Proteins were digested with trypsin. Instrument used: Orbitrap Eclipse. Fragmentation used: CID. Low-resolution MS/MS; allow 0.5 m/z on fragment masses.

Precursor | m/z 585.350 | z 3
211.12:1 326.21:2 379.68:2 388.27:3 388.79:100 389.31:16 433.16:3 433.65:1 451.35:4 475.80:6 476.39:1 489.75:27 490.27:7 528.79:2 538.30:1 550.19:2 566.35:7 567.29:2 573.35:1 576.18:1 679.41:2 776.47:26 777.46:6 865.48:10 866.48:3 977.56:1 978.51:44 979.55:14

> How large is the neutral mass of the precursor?
First m/z − 1.00728, then × 3: 1753.028 Da.

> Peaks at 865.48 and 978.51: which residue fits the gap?
Observed difference: 113.03. Matching residue: leucine or isoleucine (L/I). Residue mass: 113.08.

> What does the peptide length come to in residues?
Length: 10 residues.

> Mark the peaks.
- 451.35: y1
- 566.35: y2
- 679.41: y3
- 776.47: y4
- 388.79: y4 2+
- 865.48: b5
- 978.51: b6
- 489.75: b6 2+
- 567.29: y2 M+1
- 777.46: y4 M+1
- 866.48: b5 M+1
- 979.55: b6 M+1

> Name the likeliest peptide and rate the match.
(tmtpro)-QLFDGIPLDK(tmtpro) (confidence 0.99)

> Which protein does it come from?
methylmalonyl-CoA mutase (KY5_0406, A0A291Q1Q7), residues 154 to 163.

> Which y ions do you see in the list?
y1, y2, y3 and y4.